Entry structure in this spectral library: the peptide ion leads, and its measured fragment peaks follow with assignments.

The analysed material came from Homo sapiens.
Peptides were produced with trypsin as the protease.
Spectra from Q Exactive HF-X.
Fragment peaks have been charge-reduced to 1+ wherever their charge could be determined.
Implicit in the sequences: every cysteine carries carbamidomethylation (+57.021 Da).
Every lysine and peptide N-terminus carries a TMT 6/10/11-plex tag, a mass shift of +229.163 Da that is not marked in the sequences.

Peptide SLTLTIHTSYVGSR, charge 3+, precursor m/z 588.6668
101.071 47
102.055 41
110.071 848 imm. H
112.050 50
112.087 36 imm. R-NH3
116.070 29
120.081 62
136.062 147
136.076 92 imm. Y
152.057 98
158.092 41 y1-NH3
159.092 62
173.150 34
175.119 185 y1
183.076 45
188.160 41
200.103 111
213.141 405
230.170 458 intact tag
239.114 37
248.180 196
251.102 30
251.150 33
302.146 54 y3-NH3
317.202 46 b1
319.172 95 y3
329.238 38
343.255 46
376.276 168
386.260 32
401.214 41 y4-NH3
406.154 33
430.286 55 b2
442.322 40
487.308 40
499.784 30
531.334 219 b3
556.836 29
565.281 267
570.381 54
605.659 29
644.420 223 b4
664.350 223
665.353 278
668.334 186 y6
678.386 48
701.439 79
727.456 193 b5-H2O
745.467 349 b5
769.384 413 y7
777.436 45
778.437 117
779.369 36
840.536 62 b6-H2O
848.470 26
849.472 33
858.551 71 b6
888.431 87 y8-H2O
906.441 126 y8
1018.612 92
1022.620 102
1176.553 142
1176.744 999
1717.910 180
Confidence: very high